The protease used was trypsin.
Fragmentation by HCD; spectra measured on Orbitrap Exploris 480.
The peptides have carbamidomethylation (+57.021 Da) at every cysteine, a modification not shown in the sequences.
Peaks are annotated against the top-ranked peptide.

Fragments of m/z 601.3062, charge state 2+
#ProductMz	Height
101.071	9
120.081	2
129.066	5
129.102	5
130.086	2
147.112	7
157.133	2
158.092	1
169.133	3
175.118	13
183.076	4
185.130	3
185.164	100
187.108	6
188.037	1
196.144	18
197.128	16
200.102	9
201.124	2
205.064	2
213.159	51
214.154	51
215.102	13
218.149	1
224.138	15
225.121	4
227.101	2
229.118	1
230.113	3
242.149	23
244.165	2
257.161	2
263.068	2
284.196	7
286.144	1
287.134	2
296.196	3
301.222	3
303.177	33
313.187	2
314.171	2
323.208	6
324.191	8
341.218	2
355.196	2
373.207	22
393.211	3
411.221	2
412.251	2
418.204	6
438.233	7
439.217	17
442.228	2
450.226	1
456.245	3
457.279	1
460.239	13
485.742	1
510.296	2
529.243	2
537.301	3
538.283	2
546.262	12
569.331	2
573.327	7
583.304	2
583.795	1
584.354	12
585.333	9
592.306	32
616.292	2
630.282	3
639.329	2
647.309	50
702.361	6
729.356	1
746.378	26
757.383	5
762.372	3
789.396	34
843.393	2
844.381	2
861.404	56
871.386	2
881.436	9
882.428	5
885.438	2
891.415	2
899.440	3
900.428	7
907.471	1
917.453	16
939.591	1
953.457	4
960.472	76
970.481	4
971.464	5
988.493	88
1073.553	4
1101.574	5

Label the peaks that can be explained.
101.071,a1
158.092,y1-17
175.118,y1
187.108,int VD-28
201.124,int VT
214.154,a2
215.102,int VD
224.138,b2-18
225.121,b2-17
230.113,int TQ
242.149,b2
303.177,y2
314.171,int VDV
323.208,b3-18
324.191,b3-17
341.218,b3
418.204,y3
438.233,b4-18
439.217,b4-17
456.245,b4
537.301,b5-18
538.283,b5-17
546.262,y4
592.306,precursor-18^2+
630.282,y5-17
639.329,b6-17
647.309,y5
729.356,y6-17
746.378,y6
843.393,y7-18
844.381,y7-17
861.404,y7
881.436,b8-18
899.440,b8
960.472,y8
1073.553,y9

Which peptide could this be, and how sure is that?
QIVDVTQDQR [highly likely]
Another precursor seems to contribute: VIAQSELSPEK (2+, m/z 600.83): y1 147.112, b2 213.159, b3 284.196, y3 373.207, b4 412.251, y4 460.239, y5 573.327, y6 702.361, y7 789.396, y8 917.453, y9 988.493, y10 1101.574